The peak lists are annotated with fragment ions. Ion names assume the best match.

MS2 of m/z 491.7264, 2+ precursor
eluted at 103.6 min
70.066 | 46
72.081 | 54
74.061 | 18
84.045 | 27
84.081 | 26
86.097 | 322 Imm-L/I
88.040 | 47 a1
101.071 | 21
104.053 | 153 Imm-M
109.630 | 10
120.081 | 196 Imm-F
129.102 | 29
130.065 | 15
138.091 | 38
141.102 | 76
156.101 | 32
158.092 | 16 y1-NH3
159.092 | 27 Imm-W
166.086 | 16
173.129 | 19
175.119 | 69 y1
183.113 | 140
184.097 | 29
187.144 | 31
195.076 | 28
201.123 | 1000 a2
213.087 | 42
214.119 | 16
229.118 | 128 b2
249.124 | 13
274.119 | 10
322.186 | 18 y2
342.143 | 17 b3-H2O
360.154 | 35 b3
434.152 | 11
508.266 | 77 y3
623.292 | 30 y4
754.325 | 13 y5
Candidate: DLMDWFR
Assignment confidence: confident
Competing matches: nothing close
Elemental formula: C45H63N11O12S; Precursor mass error: +0.4 ppm; Matched intensity: 74%; Bond coverage: 5 of 6; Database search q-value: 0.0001; Protein match: Hydrolase (BG04_4671, A0A0B6AKC5); Species: Priestia megaterium; Observed mass: 981.438 Da; Stretches of unproven order: D1-L2

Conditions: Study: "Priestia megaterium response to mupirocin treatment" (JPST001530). The sample was taken from Priestia megaterium NBRC 15308 = ATCC 14581. Conditions of this sample: strain: NBRC 15308 (ATCC 14581). Digestion: trypsin. Acquisition instrument: Q Exactive.